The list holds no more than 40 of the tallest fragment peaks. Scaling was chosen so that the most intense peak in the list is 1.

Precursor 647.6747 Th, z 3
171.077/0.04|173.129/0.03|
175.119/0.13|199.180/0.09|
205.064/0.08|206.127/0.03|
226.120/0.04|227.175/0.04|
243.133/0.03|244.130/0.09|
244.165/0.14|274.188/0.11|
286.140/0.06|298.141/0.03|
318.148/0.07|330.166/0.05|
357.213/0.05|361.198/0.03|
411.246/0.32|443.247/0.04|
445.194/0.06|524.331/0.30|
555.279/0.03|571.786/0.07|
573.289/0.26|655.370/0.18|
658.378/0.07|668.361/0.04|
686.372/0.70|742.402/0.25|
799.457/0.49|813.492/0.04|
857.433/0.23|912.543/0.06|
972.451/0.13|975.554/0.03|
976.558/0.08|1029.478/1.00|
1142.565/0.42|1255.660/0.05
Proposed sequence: KDTVEILLGDDSMLHVR
Match confidence: firm, 99%
Close rivals: n/a
Mods: none | Theoretical neutral mass: 1940.0037 Da | Error: -0.7 ppm | Matched intensity: 89% | Cleavages seen: 13 of 16 | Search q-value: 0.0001 | From protein: DNA polymerase sliding clamp (pcn, A0A060HU81) | Protein positions: 86-102 | Precursor neutral mass: 1940.002 Da
Peaks accounted for:
- y1, 175.119
- y2, 274.188
- y3, 411.246
- y3(2+), 206.127
- y4, 524.331
- y5, 655.370
- y6, 742.402
- y7, 857.433
- y8, 972.451
- y9, 1029.478
- y10, 1142.565
- y10(2+), 571.786
- y11, 1255.660
- b2, 244.130
- b5, 573.289
- b6, 686.372
- b7, 799.457
- b8, 912.543
- b2-H2O, 226.120
- b5-H2O, 555.279
- b6-H2O, 668.361
- a6, 658.378
- int IL-CO, 199.180
- int IL, 227.175
- int EI, 243.133
- int LGD, 286.140
- int TVE, 330.166
- int DTVE, 445.194

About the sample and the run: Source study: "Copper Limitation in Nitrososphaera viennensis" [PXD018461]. Sample species: Nitrososphaera viennensis EN76. The sample: strain: EN76; material: cells; treatment: copper limitation (TETA chelator); time: 13 days; extract: TRIzol protein extract. Protein digestion was performed with trypsin. Run on Q Exactive Plus. Where isotope peaks gave a fragment's charge, it was converted to its singly charged m/z.